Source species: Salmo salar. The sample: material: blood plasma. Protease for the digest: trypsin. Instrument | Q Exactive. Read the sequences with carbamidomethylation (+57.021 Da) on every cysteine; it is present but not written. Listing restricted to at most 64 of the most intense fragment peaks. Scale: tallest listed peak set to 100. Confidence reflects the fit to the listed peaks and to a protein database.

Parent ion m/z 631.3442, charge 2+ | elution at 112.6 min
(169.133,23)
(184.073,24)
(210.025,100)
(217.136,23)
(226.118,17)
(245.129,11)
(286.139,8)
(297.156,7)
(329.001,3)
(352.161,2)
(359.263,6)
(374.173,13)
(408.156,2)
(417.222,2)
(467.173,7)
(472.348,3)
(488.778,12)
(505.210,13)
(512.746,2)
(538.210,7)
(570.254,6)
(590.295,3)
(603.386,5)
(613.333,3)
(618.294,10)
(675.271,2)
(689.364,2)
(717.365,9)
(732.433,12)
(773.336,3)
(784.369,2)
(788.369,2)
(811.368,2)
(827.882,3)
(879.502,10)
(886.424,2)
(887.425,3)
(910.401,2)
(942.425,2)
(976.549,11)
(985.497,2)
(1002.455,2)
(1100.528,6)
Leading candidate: VADPFEMIVLK
Est. probability: 0.99
Modified residues: none
Molecular formula: C59H96N12O16S
Precursor error: -3.9 ppm
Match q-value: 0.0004
Observed mass: 1260.674 Da
Termini: one end was not made by the enzyme
Annotation: 359.263 [y3], 472.348 [y4], 603.386 [y5], 732.433 [y6], 879.502 [y7], 976.549 [y8], 488.778 [y8^2], 286.139 [b3]